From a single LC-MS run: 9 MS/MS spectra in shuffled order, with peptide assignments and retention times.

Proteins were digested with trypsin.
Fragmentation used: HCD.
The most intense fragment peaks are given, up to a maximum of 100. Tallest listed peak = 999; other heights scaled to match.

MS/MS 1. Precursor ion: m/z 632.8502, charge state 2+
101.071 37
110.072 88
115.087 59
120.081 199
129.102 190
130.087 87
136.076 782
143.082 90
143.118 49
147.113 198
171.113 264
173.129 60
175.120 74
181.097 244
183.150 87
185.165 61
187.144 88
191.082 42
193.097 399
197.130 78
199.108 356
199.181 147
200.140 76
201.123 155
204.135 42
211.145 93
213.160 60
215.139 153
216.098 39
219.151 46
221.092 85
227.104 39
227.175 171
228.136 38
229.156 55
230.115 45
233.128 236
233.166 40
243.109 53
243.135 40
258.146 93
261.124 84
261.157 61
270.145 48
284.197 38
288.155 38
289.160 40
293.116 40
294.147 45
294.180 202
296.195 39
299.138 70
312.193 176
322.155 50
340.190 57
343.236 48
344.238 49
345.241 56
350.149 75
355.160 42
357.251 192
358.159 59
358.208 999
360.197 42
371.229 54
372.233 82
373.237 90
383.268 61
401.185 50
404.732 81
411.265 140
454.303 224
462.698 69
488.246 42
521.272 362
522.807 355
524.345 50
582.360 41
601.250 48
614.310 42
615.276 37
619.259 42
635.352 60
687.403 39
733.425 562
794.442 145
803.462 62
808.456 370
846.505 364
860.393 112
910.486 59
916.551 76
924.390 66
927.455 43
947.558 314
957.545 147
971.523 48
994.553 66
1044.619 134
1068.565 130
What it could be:
* GYPTIVLYPGGK [firm]
What each peak is: y4 358.208, Y immonium 136.076, y7 733.425, a2 193.097, y8 846.505, y5 521.272, y10^2 522.807, y9 947.558, internal PTI-H2O 294.180, y1 147.113, y1-H2O 129.102, internal PTI 312.193, y10 1044.619, y1-NH3 130.087, b2 221.092, y3 261.157, b4-H2O 401.185, internal PTIVL 524.345, y2 204.135
Elution time: 91.8 minutes

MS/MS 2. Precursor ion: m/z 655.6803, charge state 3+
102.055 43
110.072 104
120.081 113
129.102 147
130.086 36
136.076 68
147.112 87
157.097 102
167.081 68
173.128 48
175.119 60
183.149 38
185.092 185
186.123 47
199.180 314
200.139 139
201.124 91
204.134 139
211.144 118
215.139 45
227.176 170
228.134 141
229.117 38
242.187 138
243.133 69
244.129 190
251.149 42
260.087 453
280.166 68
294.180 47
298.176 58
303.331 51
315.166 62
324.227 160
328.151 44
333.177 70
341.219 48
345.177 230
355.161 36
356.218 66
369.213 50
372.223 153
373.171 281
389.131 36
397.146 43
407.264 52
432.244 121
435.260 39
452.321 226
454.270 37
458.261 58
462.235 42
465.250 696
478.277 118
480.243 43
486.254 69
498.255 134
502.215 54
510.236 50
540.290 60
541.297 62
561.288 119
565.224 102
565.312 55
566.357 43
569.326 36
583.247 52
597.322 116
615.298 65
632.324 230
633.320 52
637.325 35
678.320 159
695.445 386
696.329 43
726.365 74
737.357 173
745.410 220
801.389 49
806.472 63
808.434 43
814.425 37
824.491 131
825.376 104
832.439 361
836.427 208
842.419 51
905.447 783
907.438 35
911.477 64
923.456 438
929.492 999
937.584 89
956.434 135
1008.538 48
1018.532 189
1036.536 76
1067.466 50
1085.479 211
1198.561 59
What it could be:
* NIIHSGDVSIPSLAEVEGK [firm]
What each peak is: y9 929.492, b9-H2O 905.447, y9^2 465.250, internal SGD 260.087, b9 923.456, y8 832.439, internal II-CO 199.180, y6 632.324, y7 745.410, b8 836.427, b10-H2O 1018.532, internal PS 185.092, b7 737.357, internal II 227.176, y1-H2O 129.102, b2 228.134, a2 200.139, y2 204.134, internal PSLAE 498.255, y4 432.244, y5 561.288, internal IP 211.144, b4 478.277, internal PSLAEV 597.322, H immonium 110.072, internal PS-CO 157.097, internal SI 201.124, y1 147.112, b10 1036.536, y3 333.177, internal SIP-H2O 280.166, internal PS-H2O 167.081, y6-NH3 615.298, y9-H2O 911.477, y3-H2O 315.166, internal SIP 298.176, b5 565.312, internal PSLA 369.213, internal SI-CO 173.128, b3 341.219, y2-H2O 186.123, a8 808.434, internal HSGD 397.146, E immonium 102.055, b9^2 462.235, internal IH 251.149, internal IP-CO 183.149, internal EV 229.117, y8-H2O 814.425, y1-NH3 130.086
Elution time: 94.4 minutes

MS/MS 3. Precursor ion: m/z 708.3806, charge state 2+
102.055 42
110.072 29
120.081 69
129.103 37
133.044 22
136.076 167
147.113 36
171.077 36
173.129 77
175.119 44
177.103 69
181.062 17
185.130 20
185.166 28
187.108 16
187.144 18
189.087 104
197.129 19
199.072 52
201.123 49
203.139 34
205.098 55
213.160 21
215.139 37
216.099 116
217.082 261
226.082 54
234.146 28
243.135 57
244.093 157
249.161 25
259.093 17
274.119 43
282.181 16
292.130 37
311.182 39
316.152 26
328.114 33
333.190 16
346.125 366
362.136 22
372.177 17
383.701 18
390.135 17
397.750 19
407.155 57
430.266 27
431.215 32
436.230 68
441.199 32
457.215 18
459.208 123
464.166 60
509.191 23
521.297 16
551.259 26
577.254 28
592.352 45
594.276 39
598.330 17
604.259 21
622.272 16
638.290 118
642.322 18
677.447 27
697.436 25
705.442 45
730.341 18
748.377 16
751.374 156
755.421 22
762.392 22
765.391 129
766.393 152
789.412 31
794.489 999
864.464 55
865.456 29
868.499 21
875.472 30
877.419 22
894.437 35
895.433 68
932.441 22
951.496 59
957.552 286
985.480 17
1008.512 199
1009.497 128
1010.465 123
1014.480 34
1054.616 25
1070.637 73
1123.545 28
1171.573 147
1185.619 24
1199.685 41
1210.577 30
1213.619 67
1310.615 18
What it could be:
* SEELYPGRPLAIA [firm]
What each peak is: y8 794.489, b3 346.125, y9 957.552, b2 217.082, Y immonium 136.076, b4 459.208, a2 189.087, y10 1070.637, b11 1213.619, internal EL 243.135, b2-H2O 199.072, E immonium 102.055, y11 1199.685, a5 594.276, internal PGR 311.182, internal EL-CO 215.139, y2 203.139, b3-H2O 328.114, a4 431.215, b4-H2O 441.199, y7 697.436, b8 932.441, b5-H2O 604.259, y2-H2O 185.130, y8^2 397.750, internal EEL 372.177, internal EE 259.093, b5 622.272, internal PLA 282.181
Elution time: 90.5 minutes

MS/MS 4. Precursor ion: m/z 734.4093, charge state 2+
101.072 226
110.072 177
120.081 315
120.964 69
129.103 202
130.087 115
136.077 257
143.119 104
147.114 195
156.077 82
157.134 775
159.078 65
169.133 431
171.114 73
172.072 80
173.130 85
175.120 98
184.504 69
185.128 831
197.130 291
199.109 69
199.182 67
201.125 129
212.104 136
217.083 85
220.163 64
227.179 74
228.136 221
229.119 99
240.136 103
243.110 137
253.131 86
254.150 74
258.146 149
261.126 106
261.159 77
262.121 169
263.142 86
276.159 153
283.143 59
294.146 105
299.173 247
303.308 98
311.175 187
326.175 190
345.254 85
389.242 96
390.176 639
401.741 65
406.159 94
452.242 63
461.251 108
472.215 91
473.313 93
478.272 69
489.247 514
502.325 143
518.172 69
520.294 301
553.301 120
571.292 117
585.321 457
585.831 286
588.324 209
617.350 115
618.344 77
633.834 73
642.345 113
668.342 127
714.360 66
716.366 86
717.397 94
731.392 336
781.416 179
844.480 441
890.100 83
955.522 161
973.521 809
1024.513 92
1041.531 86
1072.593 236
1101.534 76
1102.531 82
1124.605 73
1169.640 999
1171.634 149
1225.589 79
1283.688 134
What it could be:
* ALNPVELNDLIEK [firm]
What each peak is: y10 1169.640, b2 185.128, y8 973.521, a2 157.134, y10^2 585.321, y7 844.480, internal PV-CO 169.133, y6 731.392, internal PV 197.130, b3 299.173, y9 1072.593, internal LN 228.136, y1-H2O 129.103, y1 147.114, internal PVE 326.175, internal NPV 311.175, y8-H2O 955.522, y2 276.159, y2-H2O 258.146, y4 502.325, internal NP 212.104, y11 1283.688, internal VE-CO 201.125, internal PVELN 553.301, y5 617.350, y1-NH3 130.087, y11^2 642.345, internal VE 229.119, y3 389.242, y11-NH3^2 633.834, b5-NH3 478.272, y6-NH3 714.360
Elution time: 103.4 minutes

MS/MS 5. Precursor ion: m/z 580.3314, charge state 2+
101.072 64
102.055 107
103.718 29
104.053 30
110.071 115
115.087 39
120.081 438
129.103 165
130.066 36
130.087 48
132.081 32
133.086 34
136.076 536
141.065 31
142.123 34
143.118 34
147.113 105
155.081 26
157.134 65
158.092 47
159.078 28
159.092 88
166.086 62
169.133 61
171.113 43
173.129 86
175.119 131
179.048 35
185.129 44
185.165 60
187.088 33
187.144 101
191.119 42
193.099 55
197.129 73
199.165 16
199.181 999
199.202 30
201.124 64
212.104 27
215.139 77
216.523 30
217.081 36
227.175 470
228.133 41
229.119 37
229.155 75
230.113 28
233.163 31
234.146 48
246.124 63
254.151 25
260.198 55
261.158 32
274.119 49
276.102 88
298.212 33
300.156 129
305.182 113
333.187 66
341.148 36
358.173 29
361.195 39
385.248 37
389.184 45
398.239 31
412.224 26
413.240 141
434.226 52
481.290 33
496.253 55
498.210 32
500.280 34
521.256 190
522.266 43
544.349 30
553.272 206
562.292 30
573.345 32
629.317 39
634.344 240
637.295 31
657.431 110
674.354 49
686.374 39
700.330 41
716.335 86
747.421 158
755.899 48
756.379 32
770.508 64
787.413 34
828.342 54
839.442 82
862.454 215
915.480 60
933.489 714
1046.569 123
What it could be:
* LLADIISEASK [firm]
What each peak is: a2 199.181, y9 933.489, b2 227.175, y6 634.344, y8 862.454, y5 521.256, y1-H2O 129.103, y7 747.421, b4 413.240, internal LAD 300.156, y10 1046.569, y3 305.182, E immonium 102.055, y1 147.113, internal IS-CO 173.129, internal LA-CO 157.134, internal IS 201.124, y9-H2O 915.480, y4 434.226, y1-NH3 130.087, y2 234.146, internal LA 185.129, internal DI 229.119, internal SE 217.081, b3 298.212, internal AS-H2O 141.065, internal AS 159.078
Elution time: 95.6 minutes

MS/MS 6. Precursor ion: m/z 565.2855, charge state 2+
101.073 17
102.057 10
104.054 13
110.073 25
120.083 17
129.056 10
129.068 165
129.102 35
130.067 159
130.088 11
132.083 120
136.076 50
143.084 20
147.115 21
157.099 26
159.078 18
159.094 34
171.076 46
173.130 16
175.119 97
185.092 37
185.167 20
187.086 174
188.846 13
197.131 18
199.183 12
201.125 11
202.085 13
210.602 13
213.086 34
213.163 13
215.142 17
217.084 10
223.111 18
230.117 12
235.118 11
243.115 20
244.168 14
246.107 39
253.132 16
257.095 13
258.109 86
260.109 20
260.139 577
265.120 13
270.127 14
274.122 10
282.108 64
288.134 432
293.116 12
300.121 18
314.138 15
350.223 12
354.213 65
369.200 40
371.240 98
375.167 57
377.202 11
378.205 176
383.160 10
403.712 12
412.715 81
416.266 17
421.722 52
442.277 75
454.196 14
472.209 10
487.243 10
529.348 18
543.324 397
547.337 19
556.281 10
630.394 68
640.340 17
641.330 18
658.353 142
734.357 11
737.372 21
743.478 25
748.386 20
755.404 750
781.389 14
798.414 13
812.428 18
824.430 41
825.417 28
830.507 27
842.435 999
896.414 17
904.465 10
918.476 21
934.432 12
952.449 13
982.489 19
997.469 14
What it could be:
* TWSPDTAPVR [firm]
What each peak is: y8 842.435, y7 755.404, a2 260.139, b2 288.134, y5 543.324, y7^2 378.205, y6 658.353, y3 371.240, y1 175.119, y8-H2O^2 412.715, y4 442.277, y3-NH3 354.213, internal SPD-H2O 282.108, b3 375.167, y8^2 421.722, y8-H2O 824.430, y7-H2O^2 369.200, internal SP 185.092, W immonium 159.094, internal PD 213.086, y8-NH3 825.417, internal SPD 300.121, y6-NH3 641.330, y6-H2O 640.340, b2-H2O 270.127, p-H2O^2 556.281, internal DT 217.084
Elution time: 61.5 minutes

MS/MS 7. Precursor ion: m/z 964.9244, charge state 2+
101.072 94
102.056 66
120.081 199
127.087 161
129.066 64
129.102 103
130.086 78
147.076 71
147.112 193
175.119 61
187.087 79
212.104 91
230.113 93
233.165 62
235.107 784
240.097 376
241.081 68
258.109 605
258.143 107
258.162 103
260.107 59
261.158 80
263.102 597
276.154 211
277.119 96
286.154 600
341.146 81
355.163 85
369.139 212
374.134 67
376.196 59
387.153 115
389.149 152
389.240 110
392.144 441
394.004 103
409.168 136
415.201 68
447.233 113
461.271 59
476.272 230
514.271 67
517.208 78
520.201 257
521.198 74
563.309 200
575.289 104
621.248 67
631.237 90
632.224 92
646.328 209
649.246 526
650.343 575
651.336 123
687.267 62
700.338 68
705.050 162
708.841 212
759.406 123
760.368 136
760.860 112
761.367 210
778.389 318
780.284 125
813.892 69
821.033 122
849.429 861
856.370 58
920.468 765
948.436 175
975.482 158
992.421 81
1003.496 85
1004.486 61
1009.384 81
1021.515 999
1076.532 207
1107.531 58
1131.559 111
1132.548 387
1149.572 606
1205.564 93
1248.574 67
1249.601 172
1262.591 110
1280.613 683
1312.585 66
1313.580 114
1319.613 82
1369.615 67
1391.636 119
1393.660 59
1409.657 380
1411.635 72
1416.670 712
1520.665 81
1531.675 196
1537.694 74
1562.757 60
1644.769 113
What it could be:
* DFEQEMQTAAQSSSIEK [good]
What each peak is: y10 1021.515, y8 849.429, a2 235.107, y9 920.468, y12 1280.613, y11 1149.572, internal EQ 258.109, b2 263.102, b5 649.246, b3 392.144, y11-NH3 1132.548, y13 1409.657, internal EQ-H2O 240.097, y7 778.389, b4 520.201, y4 476.272, internal EQE-H2O 369.139, y2 276.154, y7-NH3 761.367, y5 563.309, F immonium 120.081, y1 147.112, internal QEM 389.149, b6 780.284, y13-H2O 1391.636, internal EQE 387.153, y11-H2O 1131.559, y12-H2O 1262.591, y3 389.240, y2-H2O 258.143, y11^2 575.289, y1-H2O 129.102, internal FE 277.119, Q immonium 101.072, internal QT 230.113, b5-NH3 632.224, internal QT-H2O 212.104, b5-H2O 631.237, y10-H2O 1003.496, b8 1009.384, internal QEMQ 517.208, y1-NH3 130.086, b3-H2O 374.134, a5 621.248, E immonium 102.056, y10-NH3 1004.486, internal MQ 260.107
Elution time: 93.2 minutes

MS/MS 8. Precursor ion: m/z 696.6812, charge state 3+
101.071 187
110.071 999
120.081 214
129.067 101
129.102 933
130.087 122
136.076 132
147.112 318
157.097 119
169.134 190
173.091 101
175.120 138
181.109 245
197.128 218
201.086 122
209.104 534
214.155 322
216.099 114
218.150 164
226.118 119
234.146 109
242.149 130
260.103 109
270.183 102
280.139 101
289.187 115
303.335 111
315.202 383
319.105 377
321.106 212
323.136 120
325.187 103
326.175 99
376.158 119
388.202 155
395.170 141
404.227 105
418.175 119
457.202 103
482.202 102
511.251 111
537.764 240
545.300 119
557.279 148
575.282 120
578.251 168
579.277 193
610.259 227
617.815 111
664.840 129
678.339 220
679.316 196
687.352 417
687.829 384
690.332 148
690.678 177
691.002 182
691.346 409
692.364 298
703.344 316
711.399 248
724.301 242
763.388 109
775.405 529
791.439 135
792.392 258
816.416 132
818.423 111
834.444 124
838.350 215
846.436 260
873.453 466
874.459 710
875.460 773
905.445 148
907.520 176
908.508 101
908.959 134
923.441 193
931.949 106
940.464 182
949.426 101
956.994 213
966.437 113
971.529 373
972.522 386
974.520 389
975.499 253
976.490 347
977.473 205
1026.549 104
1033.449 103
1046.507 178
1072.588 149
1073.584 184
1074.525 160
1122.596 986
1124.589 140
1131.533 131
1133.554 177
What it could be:
* HAADSQNNKPSFVFGQAAAK [firm]
What each peak is: H immonium 110.071, y11 1122.596, y1-H2O 129.102, b2 209.104, y1 147.112, y7 692.364, a2 181.109, b7 724.301, b6 610.259, b8 838.350, F immonium 120.081, Q immonium 101.071, p-NH3^3 691.002, y18^2 940.464, p-H2O^3 690.678, y2 218.150, b13-NH3^2 690.332, b4 395.170, y8 791.439, y1-NH3 130.087, y6 545.300, y3 289.187, b9 966.437, y18-NH3^2 931.949, b5 482.202, b9-NH3 949.426, b3 280.139
Elution time: 53.3 minutes

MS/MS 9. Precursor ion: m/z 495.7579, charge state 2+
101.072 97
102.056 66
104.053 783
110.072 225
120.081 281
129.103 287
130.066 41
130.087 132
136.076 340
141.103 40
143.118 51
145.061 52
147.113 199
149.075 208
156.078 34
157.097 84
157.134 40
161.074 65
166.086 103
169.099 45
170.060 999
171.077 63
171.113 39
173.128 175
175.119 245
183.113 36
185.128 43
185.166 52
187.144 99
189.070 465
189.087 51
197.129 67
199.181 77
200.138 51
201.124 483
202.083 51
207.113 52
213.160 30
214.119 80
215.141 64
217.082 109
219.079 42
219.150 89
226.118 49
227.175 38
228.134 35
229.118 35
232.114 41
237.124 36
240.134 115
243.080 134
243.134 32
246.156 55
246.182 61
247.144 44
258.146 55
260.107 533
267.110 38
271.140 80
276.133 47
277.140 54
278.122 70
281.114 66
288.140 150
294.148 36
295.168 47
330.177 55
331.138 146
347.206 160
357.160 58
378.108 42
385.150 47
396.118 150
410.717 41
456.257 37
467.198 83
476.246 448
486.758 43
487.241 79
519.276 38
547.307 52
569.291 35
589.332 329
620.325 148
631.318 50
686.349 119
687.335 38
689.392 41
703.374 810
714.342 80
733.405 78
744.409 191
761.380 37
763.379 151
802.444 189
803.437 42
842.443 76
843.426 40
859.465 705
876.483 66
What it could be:
* MGVNLETAR [firm]
What each peak is: y6 703.374, M immonium 104.053, y8 859.465, b2 189.070, y4 476.246, y5 589.332, y1 175.119, y7 802.444, y3 347.206, b3 288.140, y6-NH3 686.349, internal GVN 271.140, p-NH3^2 487.241, y8-NH3 842.443, E immonium 102.056, a2 161.074, y3-NH3 330.177, y2 246.156, y5^2 295.168
Elution time: 57.3 minutes